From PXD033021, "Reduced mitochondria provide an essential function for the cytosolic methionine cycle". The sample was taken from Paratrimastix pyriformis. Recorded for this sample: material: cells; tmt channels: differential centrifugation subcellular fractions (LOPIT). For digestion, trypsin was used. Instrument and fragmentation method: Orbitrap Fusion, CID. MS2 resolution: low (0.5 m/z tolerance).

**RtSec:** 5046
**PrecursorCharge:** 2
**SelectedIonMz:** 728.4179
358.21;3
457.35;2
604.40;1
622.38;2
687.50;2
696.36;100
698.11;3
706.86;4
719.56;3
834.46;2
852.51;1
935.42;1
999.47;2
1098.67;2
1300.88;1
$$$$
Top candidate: [+229.1629]-QVFTEVM[+15.9949]K[+229.1629] (prob. 0.90)
Elemental formula: C60[13C]8H112N12[15N]2O18S
Backbone bonds with an ion: 4 of 7
Species: Paratrimastix pyriformis
Measured neutral mass: 1454.821 Da
Order not shown by the fragments: T4-E5, V6-K8
Peaks accounted for:
622.38	y3
852.51	y5
999.47	y6
1098.67	y7
358.21	b1
457.35	b2
687.50	b4-H2O
719.56	precursor-H2O++